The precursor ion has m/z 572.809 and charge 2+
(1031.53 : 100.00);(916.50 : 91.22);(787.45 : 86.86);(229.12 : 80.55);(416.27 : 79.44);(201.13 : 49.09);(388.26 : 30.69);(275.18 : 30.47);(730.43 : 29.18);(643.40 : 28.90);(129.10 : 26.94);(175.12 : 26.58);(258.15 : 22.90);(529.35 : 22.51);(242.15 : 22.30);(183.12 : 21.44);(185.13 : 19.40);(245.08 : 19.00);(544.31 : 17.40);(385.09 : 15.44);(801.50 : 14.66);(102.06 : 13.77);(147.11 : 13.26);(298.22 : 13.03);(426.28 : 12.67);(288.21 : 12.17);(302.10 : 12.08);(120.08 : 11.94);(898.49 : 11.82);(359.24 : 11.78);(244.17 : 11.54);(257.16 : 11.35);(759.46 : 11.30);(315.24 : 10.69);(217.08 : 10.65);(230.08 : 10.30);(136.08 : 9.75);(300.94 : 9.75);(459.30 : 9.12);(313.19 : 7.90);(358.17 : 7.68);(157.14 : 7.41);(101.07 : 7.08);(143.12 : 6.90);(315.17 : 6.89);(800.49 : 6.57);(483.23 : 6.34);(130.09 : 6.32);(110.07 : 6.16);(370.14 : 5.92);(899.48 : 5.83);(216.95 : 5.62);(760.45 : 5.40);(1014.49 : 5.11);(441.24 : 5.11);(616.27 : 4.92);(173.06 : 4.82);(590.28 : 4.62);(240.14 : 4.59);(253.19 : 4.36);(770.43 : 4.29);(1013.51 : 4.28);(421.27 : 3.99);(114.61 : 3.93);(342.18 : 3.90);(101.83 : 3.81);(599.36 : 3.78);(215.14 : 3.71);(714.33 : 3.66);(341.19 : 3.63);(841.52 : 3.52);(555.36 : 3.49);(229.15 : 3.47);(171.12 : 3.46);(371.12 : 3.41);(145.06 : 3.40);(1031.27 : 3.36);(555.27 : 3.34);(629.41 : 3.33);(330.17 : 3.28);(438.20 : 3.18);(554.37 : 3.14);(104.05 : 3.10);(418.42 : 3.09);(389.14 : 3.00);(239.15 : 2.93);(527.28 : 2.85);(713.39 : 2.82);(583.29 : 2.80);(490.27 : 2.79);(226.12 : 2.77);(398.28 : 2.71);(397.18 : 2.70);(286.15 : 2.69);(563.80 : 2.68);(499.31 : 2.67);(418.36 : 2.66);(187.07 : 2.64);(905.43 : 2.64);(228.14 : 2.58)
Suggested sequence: IDEGSNLGAIR
Conf.: 0.99
Bonds covered: 10 of 10
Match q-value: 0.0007
Protein: Acyl-CoA dehydratase activase-related protein (RAK27_08975, A0AAW9JT65)
Protein positions: 962-972
Protein's organism: Carnobacterium maltaromaticum
Observed mass: 1143.603 Da
Peak identities: Imm-E 102.06, internal-LG-CO 143.12, internal-GS 145.06, internal-AI-CO 157.14, internal-LG 171.12, y1 175.12, internal-AI 185.13, internal-EG 187.07, a2 201.13, internal-DE-CO 217.08, internal-NL 228.14, b2 229.12, internal-LGA 242.15, internal-DE 245.08, y2 288.21, internal-DEG 302.10, internal-SNL 315.17, a3 330.17, b3 358.17, y3 359.24, internal-DEGS 389.14, b4-H2O 397.18, y4 416.27, y5 529.35, precursor-H2O++ 563.80, y6 643.40, y7 730.43, y8-NH3 770.43, y8 787.45, y9-H2O 898.49, y9-NH3 899.48, y9 916.50, y10-H2O 1013.51, y10-NH3 1014.49, y10 1031.53

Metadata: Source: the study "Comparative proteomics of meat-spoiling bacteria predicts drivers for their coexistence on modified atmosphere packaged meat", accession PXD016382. Experimental condition: material: bacterial cells; medium: meat simulation medium; time: exponential growth phase. Digestion protease: trypsin. Fragmentation: HCD; instrument: Q Exactive HF-X.